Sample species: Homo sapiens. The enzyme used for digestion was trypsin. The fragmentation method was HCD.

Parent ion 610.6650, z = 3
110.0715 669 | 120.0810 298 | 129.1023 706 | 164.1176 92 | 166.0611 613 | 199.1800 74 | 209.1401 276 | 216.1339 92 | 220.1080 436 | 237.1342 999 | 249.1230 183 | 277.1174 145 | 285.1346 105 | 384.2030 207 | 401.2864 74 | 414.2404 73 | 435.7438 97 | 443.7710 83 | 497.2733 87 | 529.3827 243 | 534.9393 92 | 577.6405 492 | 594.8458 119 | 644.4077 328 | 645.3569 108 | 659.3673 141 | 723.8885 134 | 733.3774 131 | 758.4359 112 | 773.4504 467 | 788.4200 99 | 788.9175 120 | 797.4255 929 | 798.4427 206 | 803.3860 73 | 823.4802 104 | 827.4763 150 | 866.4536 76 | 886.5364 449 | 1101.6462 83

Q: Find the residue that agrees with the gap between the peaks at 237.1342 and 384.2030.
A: The gap comes to 147.0688. The residue that fits is phenylalanine (F), residue mass 147.0684.

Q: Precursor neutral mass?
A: From (m/z − 1.00728) × 3 we get 1828.973 Da.

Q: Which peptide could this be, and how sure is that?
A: VHFEESSKLEDLLRK - 0.99

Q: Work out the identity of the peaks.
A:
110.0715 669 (Imm-H) | 120.0810 298 (Imm-F) | 129.1023 706 (y1-H2O+) | 164.1176 92 (none) | 166.0611 613 (none) | 199.1800 74 (none) | 209.1401 276 (a2+) | 216.1339 92 (internal SK) | 220.1080 436 (none) | 237.1342 999 (b2+) | 249.1230 183 (internal FE-CO) | 277.1174 145 (internal FE) | 285.1346 105 (internal HF) | 384.2030 207 (b3+) | 401.2864 74 (none) | 414.2404 73 (none) | 435.7438 97 (none) | 443.7710 83 (y7++) | 497.2733 87 (none) | 529.3827 243 (y4+) | 534.9393 92 (none) | 577.6405 492 (y14+++) | 594.8458 119 (y10++) | 644.4077 328 (y5+) | 645.3569 108 (none) | 659.3673 141 (y11++) | 723.8885 134 (y12++) | 733.3774 131 (none) | 758.4359 112 (none) | 773.4504 467 (y6+) | 788.4200 99 (y13-H2O++) | 788.9175 120 (y13-NH3++) | 797.4255 929 (y13++) | 798.4427 206 (none) | 803.3860 73 (none) | 823.4802 104 (none) | 827.4763 150 (none) | 866.4536 76 (none) | 886.5364 449 (y7+) | 1101.6462 83 (y9+)